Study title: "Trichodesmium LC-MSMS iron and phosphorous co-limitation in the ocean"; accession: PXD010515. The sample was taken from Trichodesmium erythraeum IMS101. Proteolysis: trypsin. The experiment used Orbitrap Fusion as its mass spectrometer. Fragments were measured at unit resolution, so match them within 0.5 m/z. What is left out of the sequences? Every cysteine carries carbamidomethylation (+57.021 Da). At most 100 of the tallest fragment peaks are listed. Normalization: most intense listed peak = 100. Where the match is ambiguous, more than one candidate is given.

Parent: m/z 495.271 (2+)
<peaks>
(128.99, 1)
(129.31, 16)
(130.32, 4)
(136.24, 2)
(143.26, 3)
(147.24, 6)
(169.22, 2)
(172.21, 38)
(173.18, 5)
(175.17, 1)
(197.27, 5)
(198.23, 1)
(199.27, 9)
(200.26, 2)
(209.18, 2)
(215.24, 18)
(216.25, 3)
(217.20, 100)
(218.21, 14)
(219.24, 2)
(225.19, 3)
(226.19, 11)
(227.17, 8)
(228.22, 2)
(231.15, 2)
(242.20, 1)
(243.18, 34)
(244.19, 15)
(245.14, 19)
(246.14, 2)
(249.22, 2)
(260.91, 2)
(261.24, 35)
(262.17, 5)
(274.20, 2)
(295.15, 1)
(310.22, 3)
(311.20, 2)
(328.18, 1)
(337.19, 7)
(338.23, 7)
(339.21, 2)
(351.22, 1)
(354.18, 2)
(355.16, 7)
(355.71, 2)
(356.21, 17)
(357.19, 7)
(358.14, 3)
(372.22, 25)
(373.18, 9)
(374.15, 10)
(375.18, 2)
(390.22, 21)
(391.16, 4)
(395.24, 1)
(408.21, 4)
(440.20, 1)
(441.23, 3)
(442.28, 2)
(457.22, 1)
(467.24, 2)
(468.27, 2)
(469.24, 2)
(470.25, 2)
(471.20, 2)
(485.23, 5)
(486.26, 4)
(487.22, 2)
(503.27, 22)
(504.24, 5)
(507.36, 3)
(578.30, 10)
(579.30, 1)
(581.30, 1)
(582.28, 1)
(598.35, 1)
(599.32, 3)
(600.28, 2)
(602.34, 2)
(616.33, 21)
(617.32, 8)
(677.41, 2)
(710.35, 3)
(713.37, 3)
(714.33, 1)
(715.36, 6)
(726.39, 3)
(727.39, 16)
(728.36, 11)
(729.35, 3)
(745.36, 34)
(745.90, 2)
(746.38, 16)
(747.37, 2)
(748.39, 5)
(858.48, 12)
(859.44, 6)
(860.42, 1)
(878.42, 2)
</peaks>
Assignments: y1 +K (147.24) | y2 +N (261.24) | y3 +E (390.22) | y4 +I (503.27) | y5 +L (616.33) | y6 +E (745.36) | y7 +L (858.48) | b2 +ML (245.14) | b3 +E (374.15) | y2-H2O (243.18) | y3-H2O (372.22) | y4-H2O (485.23) | y5-NH3 (599.32) | y6-H2O (727.39) | b3-H2O (356.21) | a2 (217.20) | b3 13C (375.18) | y3 13C (391.16) | y4 13C (504.24) | y5 13C (617.32) | y7 13C (859.44)
Best hit: MLELIENK 0.99
PTMs: none
Formula: C43H76N10O14S
Monoisotopic mass: 988.5263 Da
Matched intensity: 54%
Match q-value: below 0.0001
Source protein: OpcA protein (Tery_0685, Q118F2)
Organism: Trichodesmium erythraeum